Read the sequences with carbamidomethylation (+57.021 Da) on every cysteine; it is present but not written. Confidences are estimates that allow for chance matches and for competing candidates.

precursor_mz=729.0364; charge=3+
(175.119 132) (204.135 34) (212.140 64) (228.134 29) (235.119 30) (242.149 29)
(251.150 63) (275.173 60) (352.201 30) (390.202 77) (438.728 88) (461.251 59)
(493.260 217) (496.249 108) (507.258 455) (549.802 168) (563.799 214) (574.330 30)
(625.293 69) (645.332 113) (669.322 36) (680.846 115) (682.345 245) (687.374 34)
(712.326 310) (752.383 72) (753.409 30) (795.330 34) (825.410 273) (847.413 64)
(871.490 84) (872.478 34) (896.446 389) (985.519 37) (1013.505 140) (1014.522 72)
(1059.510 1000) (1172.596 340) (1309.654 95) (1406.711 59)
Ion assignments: y1 at 175.12 | y4 at 496.25 | y5 at 625.29 | y6 at 712.33 | y7 at 825.41 | y8 at 896.45 | y9 at 1059.51 | y10 at 1172.60 | y11 at 1309.65 | y12 at 1406.71 | y13++ at 752.38 | b5 at 682.35 | b6++ at 390.20 | b7++ at 438.73 | b8 at 1013.51 | b8++ at 507.26 | b9++ at 563.80 | b10++ at 645.33 | b11++ at 680.85 | a8 at 985.52 | PH internal at 235.12 | HI internal at 251.15
Peptide: KRHEMPPHIYAISESAYR, 0.99
Mods: none; Formula: C97H149N29O27S; Theoretical neutral mass: 2184.0898 Da; Error: -1.1 ppm; Bond coverage: 11 of 17; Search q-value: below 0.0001; Order taken from the database: K1-M5, S15-Y17

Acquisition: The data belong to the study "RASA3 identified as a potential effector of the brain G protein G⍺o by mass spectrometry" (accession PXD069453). The sample was obtained from Mus musculus. Conditions of this sample: material: whole brain lysate immunoprecipitate; treatment: anti-Gαo IP, GDP; dose: 100 µM nucleotide; extract: gel plug in-gel tryptic digest. enzyme=trypsin. The measurements were made on Q Exactive Plus.